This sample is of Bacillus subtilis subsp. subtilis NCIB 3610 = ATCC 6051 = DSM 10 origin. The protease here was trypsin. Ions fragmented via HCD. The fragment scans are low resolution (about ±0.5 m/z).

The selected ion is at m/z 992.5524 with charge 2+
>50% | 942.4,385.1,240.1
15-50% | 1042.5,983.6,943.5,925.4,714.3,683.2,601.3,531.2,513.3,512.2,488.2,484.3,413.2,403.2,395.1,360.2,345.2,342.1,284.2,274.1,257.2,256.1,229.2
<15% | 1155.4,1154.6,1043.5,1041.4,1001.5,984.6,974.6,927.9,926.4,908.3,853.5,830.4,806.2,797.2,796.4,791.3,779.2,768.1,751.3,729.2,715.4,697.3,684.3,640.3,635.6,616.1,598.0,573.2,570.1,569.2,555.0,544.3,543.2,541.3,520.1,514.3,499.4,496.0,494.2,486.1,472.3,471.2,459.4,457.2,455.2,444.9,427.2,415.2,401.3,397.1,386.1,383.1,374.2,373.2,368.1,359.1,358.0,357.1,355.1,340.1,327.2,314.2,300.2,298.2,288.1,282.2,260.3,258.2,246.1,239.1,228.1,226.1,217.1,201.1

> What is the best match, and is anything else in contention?
#1 WSEKPTTLVPMILNNIK [0.99]

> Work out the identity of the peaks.
246.1: a(2)
256.1: b(2)-H2O
260.3: y(2)
274.1: b(2)
357.1: y(3)-NH3
374.2: y(3)
385.1: b(3)-H2O
386.1: b(3)-H2O iso1
403.2: b(3)
471.2: y(4)-NH3
488.2: y(4)
531.2: b(4)
601.3: y(5)
697.3: y(6)-NH3
714.3: y(6)
715.4: y(6) iso1
729.2: b(6)
830.4: b(7)
925.4: b(8)-H2O or y(8)-NH3
942.4: y(8)
983.6: precursor-H2O^2+
1041.4: y(9)
1042.5: b(9)
1043.5: b(9) iso1
1154.6: y(10)
1155.4: y(10) iso1